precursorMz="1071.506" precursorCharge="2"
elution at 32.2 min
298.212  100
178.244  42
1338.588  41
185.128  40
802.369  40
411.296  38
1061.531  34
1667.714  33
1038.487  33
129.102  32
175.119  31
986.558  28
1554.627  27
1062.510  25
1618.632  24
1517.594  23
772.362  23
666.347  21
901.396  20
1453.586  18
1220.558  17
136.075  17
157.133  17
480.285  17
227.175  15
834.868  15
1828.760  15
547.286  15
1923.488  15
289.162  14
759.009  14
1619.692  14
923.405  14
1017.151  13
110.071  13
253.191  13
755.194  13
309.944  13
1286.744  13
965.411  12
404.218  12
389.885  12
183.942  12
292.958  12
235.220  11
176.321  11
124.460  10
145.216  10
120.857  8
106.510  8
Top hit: AIIIITDGENHEGGAEEM(ox)AR - 0.90
Molecular formula: C88H144N26O34S | Theoretical neutral mass: 2141.0059 Da | Backbone bonds with an ion: 6 of 19 | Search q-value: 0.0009 | Neutral mass: 2140.997 Da | Order not fixed by the main ion series: A1-I2, D7-A19
Peak identities: 110.071 (immonium H); 157.133 (a2); 175.119 (y1); 185.128 (b2); 298.212 (b3); 411.296 (b4); 772.362 (y8-CH4SO); 901.396 (y9-CH4SO); 1062.510 (parent-H2O^2); 1453.586 (y14-CH4SO); 1517.594 (y14); 1618.632 (y15); 1667.714 (y16-CH4SO)

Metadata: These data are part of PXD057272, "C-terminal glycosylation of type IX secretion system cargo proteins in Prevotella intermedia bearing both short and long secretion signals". This sample is of Prevotella intermedia ATCC 25611 = DSM 20706 origin. Recorded for this sample: strain: ATCC 25611; medium: brain-heart infusion and tryptic soy broth with hemin, vitamin K and cysteine; time: 24 h growth. The digestion used trypsin. Instrument = Orbitrap Fusion Lumos.